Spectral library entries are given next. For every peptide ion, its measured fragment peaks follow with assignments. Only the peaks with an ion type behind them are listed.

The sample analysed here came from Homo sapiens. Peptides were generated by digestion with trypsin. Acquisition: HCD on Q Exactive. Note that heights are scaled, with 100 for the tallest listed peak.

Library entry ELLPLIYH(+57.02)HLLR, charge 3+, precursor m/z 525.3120
ion at 102.055, 13 a1 | ion at 110.071, 28 H immonium | ion at 136.076, 100 Y immonium | ion at 175.119, 41 y1 | ion at 183.149, 70 int. LP-CO | ion at 211.144, 56 int. LP |
ion at 215.139, 85 a2 | ion at 225.123, 15 b2-H2O | ion at 243.134, 34 b2 | ion at 288.202, 10 y2 | ion at 324.229, 9 int. LLP | ion at 358.150, 17 int. YH(+57.02) |
ion at 366.716, 14 y5++ | ion at 401.286, 6 y3 | ion at 406.907, 17 y9+++ | ion at 407.242, 18 y9+++ 13C | ion at 448.247, 51 y6++ | ion at 504.789, 67 y7++ |
ion at 538.346, 12 y4 | ion at 561.331, 66 y8++ | ion at 608.292, 6 int. IYH(+57.02)H | ion at 609.857, 89 y9++ | ion at 732.426, 15 y5 | ion at 895.490, 46 y6 |
ion at 1008.574, 27 y7 | ion at 1121.650, 10 y8
Reliability: high

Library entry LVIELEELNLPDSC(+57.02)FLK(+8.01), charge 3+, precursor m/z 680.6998
ion at 102.055, 12 E immonium | ion at 120.081, 43 F immonium | ion at 137.116, 9 y1-H2O | ion at 155.127, 17 y1 | ion at 185.164, 58 a2 | ion at 213.159, 40 b2 |
ion at 300.119, 11 int. PDS | ion at 326.243, 7 b3 | ion at 342.201, 8 int. VIE | ion at 354.164, 8 int. ELE-H2O | ion at 356.218, 15 int. IEL | ion at 372.174, 22 int. ELE |
ion at 395.139, 9 int. SC(+57.02)F | ion at 415.279, 11 y3 | ion at 437.713, 34 y7++ | ion at 455.286, 22 b4 | ion at 460.149, 10 int. PDSC(+57.02) | ion at 485.263, 11 int. IELE |
ion at 568.370, 9 b5 | ion at 575.306, 8 y4 | ion at 607.221, 9 int. PDSC(+57.02)F | ion at 662.341, 26 y5 | ion at 697.411, 13 b6 | ion at 720.297, 8 int. PDSC(+57.02)FL |
ion at 777.368, 21 y6 | ion at 826.449, 20 b7 | ion at 874.419, 100 y7
Reliability: very high

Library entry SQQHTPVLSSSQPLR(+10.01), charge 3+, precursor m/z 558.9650
ion at 101.071, 22 Q immonium | ion at 110.071, 26 H immonium | ion at 185.127, 74 y1 | ion at 216.098, 19 b2 | ion at 395.263, 72 y3 | ion at 506.295, 9 y4-NH3 |
ion at 523.320, 15 y4 | ion at 564.247, 9 b5-H2O | ion at 582.261, 45 b5 | ion at 610.352, 41 y5 | ion at 697.384, 48 y6 | ion at 760.368, 10 b7-H2O |
ion at 778.380, 41 b7 | ion at 784.418, 100 y7 | ion at 897.499, 25 y8
Reliability: very high

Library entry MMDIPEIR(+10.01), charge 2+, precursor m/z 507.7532
ion at 104.053, 100 M immonium | ion at 183.149, 51 int. IP-CO | ion at 185.127, 31 y1 | ion at 199.107, 4 int. PE-CO | ion at 201.123, 13 int. DI-CO | ion at 211.144, 67 int. IP |
ion at 227.102, 18 int. PE | ion at 229.118, 2 int. DI | ion at 235.093, 55 a2 | ion at 247.074, 11 int. MD | ion at 263.087, 16 b2 | ion at 298.211, 59 y2 |
ion at 340.189, 7 int. IPE | ion at 378.114, 42 b3 | ion at 524.306, 88 y4 | ion at 637.388, 64 y5 | ion at 752.415, 68 y6 | ion at 883.456, 23 y7
Reliability: very high